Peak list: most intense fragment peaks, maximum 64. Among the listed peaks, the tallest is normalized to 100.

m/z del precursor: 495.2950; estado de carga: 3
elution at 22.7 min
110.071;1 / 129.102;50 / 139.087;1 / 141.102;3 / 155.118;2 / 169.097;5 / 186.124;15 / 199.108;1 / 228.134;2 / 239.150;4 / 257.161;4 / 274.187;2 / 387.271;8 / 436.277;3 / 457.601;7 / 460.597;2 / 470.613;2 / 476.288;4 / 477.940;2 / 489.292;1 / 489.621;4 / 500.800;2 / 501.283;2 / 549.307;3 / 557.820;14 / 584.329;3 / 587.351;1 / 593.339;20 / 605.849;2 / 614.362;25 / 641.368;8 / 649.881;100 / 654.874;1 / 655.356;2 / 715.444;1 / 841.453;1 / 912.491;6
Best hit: GKALNERKAEVRL
Probability: 0.99
Theoretical neutral mass: 1482.8631 Da; Precursor error: +0.1 ppm; Explained intensity: 65%; Backbone bonds with an ion: 9 of 12; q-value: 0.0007; From protein: Glucose-6-phosphate 1-dehydrogenase (G6PD, P11413); Position in protein: 359-371; Protein's organism: Homo sapiens
Ions assigned:
110.071;1 = unassigned / 129.102;50 = unassigned / 139.087;1 = unassigned / 141.102;3 = unassigned / 155.118;2 = unassigned / 169.097;5 = b2-NH3 / 186.124;15 = b2 / 199.108;1 = unassigned / 228.134;2 = LN internal / 239.150;4 = b3-H2O / 257.161;4 = b3 / 274.187;2 = unassigned / 387.271;8 = y3 / 436.277;3 = y7 2+ / 457.601;7 = unassigned / 460.597;2 = unassigned / 470.613;2 = unassigned / 476.288;4 = y12 3+ / 477.940;2 = unassigned / 489.292;1 = precursor-H2O 3+ / 489.621;4 = precursor-NH3 3+ / 500.800;2 = y8 2+ / 501.283;2 = unassigned / 549.307;3 = b10 2+ / 557.820;14 = y9 2+ / 584.329;3 = unassigned / 587.351;1 = y5 / 593.339;20 = unassigned / 605.849;2 = y10-NH3 2+ / 614.362;25 = y10 2+ / 641.368;8 = y11-NH3 2+ / 649.881;100 = y11 2+ / 654.874;1 = unassigned / 655.356;2 = unassigned / 715.444;1 = y6 / 841.453;1 = unassigned / 912.491;6 = unassigned

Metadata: Organisms in this study: Escherichia coli and Homo sapiens. Sample conditions: strain: A549; material: cells. No enzymatic digestion preceded the measurement of these peptides. MS instrument: Orbitrap Exploris 480 | fragmentation: HCD.